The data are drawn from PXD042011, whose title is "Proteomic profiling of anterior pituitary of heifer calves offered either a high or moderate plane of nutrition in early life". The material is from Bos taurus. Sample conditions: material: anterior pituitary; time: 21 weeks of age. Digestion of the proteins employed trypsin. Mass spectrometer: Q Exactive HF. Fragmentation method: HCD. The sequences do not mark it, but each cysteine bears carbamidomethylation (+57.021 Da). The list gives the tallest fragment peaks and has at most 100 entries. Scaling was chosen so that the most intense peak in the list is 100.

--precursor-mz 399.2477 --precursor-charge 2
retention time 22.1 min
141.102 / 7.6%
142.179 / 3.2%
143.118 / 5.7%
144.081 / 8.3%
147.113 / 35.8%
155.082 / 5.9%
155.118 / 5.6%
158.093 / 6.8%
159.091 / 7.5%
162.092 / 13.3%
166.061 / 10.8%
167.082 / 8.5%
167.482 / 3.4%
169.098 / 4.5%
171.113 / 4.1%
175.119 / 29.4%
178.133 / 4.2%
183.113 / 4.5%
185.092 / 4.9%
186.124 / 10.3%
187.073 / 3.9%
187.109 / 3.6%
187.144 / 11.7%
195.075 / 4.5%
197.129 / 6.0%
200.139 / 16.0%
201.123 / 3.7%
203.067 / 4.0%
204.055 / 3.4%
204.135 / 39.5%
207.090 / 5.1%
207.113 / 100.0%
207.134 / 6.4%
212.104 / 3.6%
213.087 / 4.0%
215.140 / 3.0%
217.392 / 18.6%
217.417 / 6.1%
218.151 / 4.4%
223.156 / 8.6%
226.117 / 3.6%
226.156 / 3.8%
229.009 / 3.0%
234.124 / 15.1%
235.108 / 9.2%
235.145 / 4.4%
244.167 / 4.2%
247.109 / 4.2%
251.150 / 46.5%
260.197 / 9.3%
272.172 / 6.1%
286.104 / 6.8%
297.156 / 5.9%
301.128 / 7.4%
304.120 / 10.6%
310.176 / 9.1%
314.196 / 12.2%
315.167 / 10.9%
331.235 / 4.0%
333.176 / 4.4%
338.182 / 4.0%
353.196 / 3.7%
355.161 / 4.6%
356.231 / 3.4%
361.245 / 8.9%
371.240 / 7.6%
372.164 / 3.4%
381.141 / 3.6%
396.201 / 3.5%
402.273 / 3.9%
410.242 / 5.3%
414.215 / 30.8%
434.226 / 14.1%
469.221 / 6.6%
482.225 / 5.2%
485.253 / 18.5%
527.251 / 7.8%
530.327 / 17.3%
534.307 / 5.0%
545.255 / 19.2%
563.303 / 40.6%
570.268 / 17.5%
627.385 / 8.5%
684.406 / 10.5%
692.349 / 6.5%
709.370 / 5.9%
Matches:
1. LGPGAALAK	90%
Formula: C36H64N10O10
Theoretical neutral mass: 796.4807 Da
Error: +0.2 ppm
Explained intensity: 14%
Bonds covered: 7 of 8
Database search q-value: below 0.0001
From protein: Vesicle transport protein (SFT2D3, A0AAA9RWM0)
Protein's organism: Bos taurus
Observed mass: 796.481 Da
Identified fragments:
a2	143.118
y1	147.113
b2	171.113
y2-H2O	200.139
y2-NH3	201.123
y2	218.151
y7++	314.196
y3	331.235
y4	402.273
y6	530.327
y7	627.385
y8	684.406
Probable co-eluting peptide: LHYAFQTEGK (3+, m/z 398.54): y2 204.135, b2 251.150, y3 333.176, b3 414.215, y4 434.226, b4 485.253